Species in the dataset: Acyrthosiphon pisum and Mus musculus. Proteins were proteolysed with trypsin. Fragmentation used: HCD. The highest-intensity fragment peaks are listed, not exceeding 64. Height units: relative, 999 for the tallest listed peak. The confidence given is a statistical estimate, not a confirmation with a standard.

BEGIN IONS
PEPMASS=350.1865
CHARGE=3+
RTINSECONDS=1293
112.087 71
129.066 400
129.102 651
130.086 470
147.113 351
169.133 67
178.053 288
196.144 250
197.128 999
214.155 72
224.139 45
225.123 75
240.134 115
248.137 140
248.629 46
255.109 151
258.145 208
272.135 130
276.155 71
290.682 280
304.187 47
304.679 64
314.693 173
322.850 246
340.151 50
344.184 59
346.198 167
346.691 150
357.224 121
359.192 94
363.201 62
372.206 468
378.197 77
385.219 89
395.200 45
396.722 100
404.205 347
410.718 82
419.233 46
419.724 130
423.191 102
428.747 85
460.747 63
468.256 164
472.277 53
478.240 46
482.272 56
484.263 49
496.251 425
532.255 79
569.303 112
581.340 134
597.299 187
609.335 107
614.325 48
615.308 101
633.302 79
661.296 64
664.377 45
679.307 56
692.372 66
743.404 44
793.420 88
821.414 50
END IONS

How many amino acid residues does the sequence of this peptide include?
8 residues in total.

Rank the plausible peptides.
QIDRIM[+15.9949]EK (confident, 99%)

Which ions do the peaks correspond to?
147.113 [y_1], 276.155 [y_2], 423.191 [y_3], 692.372 [y_5], 346.691 [y_5^2], 404.205 [y_6^2], 460.747 [y_7^2], 129.102 [y_1-H2O], 130.086 [y_1-NH3], 258.145 [y_2-H2O], 359.192 [y_3-CH4SO], 472.277 [y_4-CH4SO], 314.693 [y_5-CH4SO^2], 743.404 [y_6-CH4SO], 372.206 [y_6-CH4SO^2], 395.200 [y_6-H2O^2], 428.747 [y_7-CH4SO^2], 224.139 [b_2-H2O], 225.123 [b_2-NH3], 340.151 [b_3-NH3], 496.251 [b_4-NH3], 248.137 [b_4-H2O^2], 248.629 [b_4-NH3^2], 609.335 [b_5-NH3], 304.679 [b_5-H2O^2], 378.197 [b_6-H2O^2], 214.155 [a_2], 344.184 [p-H2O^3], 385.219 [internal IDR], 532.255 [internal DRIM[+15.9949]], 112.087 [imm R-NH3]

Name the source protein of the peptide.
Synaptosomal-associated protein 25 (Snap25, P60879, Mus musculus), residues 177 to 184.

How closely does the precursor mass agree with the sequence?
Taking 350.1867 as the calculated m/z, the error equals -0.6 ppm.

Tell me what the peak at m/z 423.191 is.
m/z 423.191 represents y_3, namely the last 3 residues (MEK), charge 1+.